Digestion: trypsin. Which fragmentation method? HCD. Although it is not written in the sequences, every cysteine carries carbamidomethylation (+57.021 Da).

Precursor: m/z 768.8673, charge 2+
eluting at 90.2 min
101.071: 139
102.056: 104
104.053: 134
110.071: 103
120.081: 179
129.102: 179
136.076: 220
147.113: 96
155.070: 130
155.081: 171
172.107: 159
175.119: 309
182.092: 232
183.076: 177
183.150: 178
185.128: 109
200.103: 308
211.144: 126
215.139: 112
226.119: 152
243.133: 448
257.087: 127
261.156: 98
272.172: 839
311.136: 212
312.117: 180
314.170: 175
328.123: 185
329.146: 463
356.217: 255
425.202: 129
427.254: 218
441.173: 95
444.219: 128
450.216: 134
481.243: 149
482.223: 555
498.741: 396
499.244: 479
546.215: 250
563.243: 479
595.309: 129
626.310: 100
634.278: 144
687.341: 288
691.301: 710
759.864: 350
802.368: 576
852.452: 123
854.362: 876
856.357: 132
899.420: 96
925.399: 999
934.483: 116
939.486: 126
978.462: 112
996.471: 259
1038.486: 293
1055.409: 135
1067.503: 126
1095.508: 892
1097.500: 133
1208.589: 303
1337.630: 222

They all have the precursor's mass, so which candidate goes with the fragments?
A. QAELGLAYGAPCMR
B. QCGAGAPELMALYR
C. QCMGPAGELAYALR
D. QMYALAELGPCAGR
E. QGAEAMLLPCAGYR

(A)
Matched ions (b and y): 12 for A, 1 for B, 1 for C, 1 for D and 1 for E.

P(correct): 99%
Peak annotations: 101.071 = a1; 102.056 = Imm-E; 104.053 = Imm-M; 136.076 = Imm-Y; 172.107 = a2; 175.119 = y1; 182.092 = b2-H2O; 183.076 = b2-NH3; 185.128 = LA internal; 200.103 = b2; 215.139 = EL-CO internal; 226.119 = GAP internal; 243.133 = EL internal; 311.136 = b3-H2O; 312.117 = b3-NH3; 314.170 = AEL internal; 329.146 = b3; 425.202 = b4-NH3; 481.243 = b5-H2O; 482.223 = b5-NH3; 546.215 = y4-NH3; 563.243 = y4; 595.309 = b6-NH3; 634.278 = y5; 691.301 = y6; 759.864 = p-H2O^2; 854.362 = y7; 925.399 = y8; 1038.486 = y9; 1095.508 = y10; 1208.589 = y11; 1337.630 = y12